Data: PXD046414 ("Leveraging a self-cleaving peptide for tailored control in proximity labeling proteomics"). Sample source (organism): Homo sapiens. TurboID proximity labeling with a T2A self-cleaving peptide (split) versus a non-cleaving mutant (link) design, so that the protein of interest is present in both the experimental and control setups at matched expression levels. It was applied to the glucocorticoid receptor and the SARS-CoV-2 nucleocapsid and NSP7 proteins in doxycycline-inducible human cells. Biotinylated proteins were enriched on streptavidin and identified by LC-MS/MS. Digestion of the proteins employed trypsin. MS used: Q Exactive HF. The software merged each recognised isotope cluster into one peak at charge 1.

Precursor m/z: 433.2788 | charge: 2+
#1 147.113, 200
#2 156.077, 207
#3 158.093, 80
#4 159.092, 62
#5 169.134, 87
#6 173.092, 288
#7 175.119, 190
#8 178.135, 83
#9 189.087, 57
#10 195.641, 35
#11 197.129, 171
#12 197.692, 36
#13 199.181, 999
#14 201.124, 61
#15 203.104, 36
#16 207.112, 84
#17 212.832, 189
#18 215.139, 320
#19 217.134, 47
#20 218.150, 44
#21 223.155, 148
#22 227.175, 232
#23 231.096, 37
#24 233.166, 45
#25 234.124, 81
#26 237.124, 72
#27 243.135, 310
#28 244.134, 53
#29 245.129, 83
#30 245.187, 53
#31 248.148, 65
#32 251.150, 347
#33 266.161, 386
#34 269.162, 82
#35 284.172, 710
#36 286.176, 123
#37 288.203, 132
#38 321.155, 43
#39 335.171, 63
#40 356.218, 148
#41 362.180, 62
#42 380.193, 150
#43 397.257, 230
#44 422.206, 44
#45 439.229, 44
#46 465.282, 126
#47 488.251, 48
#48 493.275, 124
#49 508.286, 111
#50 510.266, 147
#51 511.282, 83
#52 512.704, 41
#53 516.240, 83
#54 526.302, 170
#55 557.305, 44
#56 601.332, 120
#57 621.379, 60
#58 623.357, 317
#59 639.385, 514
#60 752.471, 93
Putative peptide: IIIELHK
Confidence: confident
Mods: none
Theoretical neutral mass: 864.5433 Da
Matched intensity: 46%
Cleavages seen: 6 of 6
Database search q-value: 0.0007
Protein: Transformation/transcription domain-associated protein (TRRAP, Q9Y4A5)
Precursor neutral mass: 864.543 Da
Residues whose order the peaks leave open: none
Annotation:
- y1, 147.11
- y2, 284.17
- y3, 397.26
- y4, 526.30
- y5, 639.39
- y6, 752.47
- b2, 227.18
- y2-H2O, 266.16
- y4-H2O, 508.29
- y5-H2O, 621.38
- a2, 199.18
- int IIE, 356.22
- int ELH-H2O, 362.18
- int ELH, 380.19
- int IELH, 493.28